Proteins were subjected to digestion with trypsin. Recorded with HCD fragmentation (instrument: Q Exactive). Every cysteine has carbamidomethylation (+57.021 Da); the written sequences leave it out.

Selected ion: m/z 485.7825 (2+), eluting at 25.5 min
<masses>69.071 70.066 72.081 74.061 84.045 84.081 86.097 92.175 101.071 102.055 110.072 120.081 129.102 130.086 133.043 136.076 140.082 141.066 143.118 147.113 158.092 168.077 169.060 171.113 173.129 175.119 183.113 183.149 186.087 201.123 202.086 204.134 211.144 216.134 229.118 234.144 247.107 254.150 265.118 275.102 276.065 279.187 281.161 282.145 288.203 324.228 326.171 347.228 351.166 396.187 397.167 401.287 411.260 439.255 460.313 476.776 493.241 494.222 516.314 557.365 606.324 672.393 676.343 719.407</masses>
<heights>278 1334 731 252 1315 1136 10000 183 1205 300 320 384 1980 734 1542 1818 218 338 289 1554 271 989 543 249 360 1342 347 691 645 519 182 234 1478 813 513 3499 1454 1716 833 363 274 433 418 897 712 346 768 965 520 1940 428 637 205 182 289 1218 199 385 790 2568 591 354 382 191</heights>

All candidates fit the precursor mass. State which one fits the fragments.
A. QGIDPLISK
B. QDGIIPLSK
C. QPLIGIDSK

Candidate A, QGIDPLISK.

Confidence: 99%
Annotation:
- imm. L/I, 86.097
- y2, 234.144
- y5, 557.365
- y1-H2O, 129.102
- b4-H2O, 396.187
- y1, 147.113
- int PL, 211.144
- imm. P, 70.066
- imm. Q-NH3, 84.045
- prec-H2O^2+, 476.776
- a1, 101.071
- imm. K-NH3, 84.081
- b2-H2O, 168.077
- y3, 347.228
- b3-NH3, 282.145
- y2-H2O, 216.134
- int IDP, 326.171
- y1-NH3, 130.086
- int PL-CO, 183.149
- b2, 186.087
- b6-H2O, 606.324
- b2-NH3, 169.060
- int IS, 201.123
- int ID, 229.118
- y5^2+, 279.187
- b4-NH3, 397.167
- b3-H2O, 281.161
- b5-NH3, 494.222
- int IS-CO, 173.129
- y6, 672.393
- int IS-H2O, 183.113
- int PLI, 324.228
- y4, 460.313
- int GI-CO, 143.118
- a2, 158.092
- int GI, 171.113
- int PLIS, 411.260
- b5-H2O, 493.241
- b7-H2O, 719.407
- int IDPL, 439.255